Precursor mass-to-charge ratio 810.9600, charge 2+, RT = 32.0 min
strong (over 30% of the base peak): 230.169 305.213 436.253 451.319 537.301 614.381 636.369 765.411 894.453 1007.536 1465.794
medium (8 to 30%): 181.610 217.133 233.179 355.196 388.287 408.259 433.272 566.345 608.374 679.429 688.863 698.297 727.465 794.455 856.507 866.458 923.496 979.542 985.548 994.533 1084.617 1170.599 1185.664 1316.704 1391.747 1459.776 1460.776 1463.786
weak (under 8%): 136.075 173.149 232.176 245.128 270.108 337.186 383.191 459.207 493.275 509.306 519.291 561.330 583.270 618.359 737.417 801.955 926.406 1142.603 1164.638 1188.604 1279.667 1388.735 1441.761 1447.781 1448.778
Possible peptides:
1. [+304.2071]-MTVEEIYK[+304.2071] (prob. 0.99)
Formula: C61[13C]14H123N11[15N]4O21S | Precursor mass error: -2.2 ppm | Matched intensity: 64% | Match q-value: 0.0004 | From protein: Flotillin-1 (FLOT1, O75955) | Residues: 115-122 | Specificity: one end was not made by the enzyme | Residues whose order the peaks leave open: none
Identified fragments: b5 at 894.453, y1 at 451.319, b6 at 1007.536, y2 at 614.381, b1 at 436.253, b4 at 765.411, b2 at 537.301, tag ion at 305.213, b3 at 636.369, y3 at 727.465, y5 at 985.548, a1 at 408.259, y4 at 856.507, b7 at 1170.599, y7 at 1185.664, a5 at 866.458, a3 at 608.374, y6 at 1084.617, a6 at 979.542, b3-18 at 618.359, prec-18(2+) at 801.955, a4 at 737.417, internal TVEE at 459.207, Y immonium at 136.075, b2-18 at 519.291, y5(2+) at 493.275, a2 at 509.306, a7 at 1142.603

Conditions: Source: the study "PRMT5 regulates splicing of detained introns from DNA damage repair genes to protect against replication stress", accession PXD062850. The sample material stems from Homo sapiens. Conditions of this sample: material: Merkel cell carcinoma cells. Digestion of the proteins employed trypsin. Instrument: Orbitrap Eclipse, HCD.